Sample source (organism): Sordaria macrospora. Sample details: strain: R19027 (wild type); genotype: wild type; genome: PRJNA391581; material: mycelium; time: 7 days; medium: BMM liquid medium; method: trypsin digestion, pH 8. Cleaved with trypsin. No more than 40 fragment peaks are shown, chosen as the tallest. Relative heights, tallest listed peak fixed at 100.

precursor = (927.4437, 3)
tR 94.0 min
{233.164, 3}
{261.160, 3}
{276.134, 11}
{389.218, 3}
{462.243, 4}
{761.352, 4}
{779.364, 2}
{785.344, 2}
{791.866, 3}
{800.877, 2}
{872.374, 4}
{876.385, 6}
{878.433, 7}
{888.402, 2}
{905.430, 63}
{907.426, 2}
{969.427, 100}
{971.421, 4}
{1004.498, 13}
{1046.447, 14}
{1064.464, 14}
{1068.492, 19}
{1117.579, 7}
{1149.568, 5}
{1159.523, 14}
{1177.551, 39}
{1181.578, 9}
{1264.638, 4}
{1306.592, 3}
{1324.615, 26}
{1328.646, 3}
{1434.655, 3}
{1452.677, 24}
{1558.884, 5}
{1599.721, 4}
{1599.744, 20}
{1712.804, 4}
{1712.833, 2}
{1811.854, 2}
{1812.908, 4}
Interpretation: SAFRPSDDSTLFQFLVPSNMM[Oxidation]FAR (prob. 55%); SAFRPSDDSTLFQFLVPSNM[Oxidation]MFAR (prob. 45%)
The fragments leave the site open.
Protein: Glycoside hydrolase family 125 protein (SMACR_07631, A0A8S8ZT88); Location: 308-331; Taxon: Sordaria macrospora
Labelled peaks for the first candidate: 233.164 = int. LF-CO; 261.160 = int. LF; 276.134 = int. FQ; 389.218 = int. LFQ; 462.243 = b4; 761.352 = b7; 785.344 = y6; 791.866 = b14-NH3 2+; 872.374 = y7; 876.385 = b8; 905.430 = y8-CH4SO; 969.427 = y8; 1004.498 = y9-CH4SO; 1046.447 = b10-H2O; 1064.464 = b10; 1068.492 = y9; 1117.579 = y10-CH4SO; 1159.523 = b11-H2O; 1177.551 = b11; 1181.578 = y10; 1306.592 = b12-H2O; 1324.615 = b12; 1328.646 = y11; 1434.655 = b13-H2O; 1452.677 = b13; 1599.744 = b14; 1712.833 = b15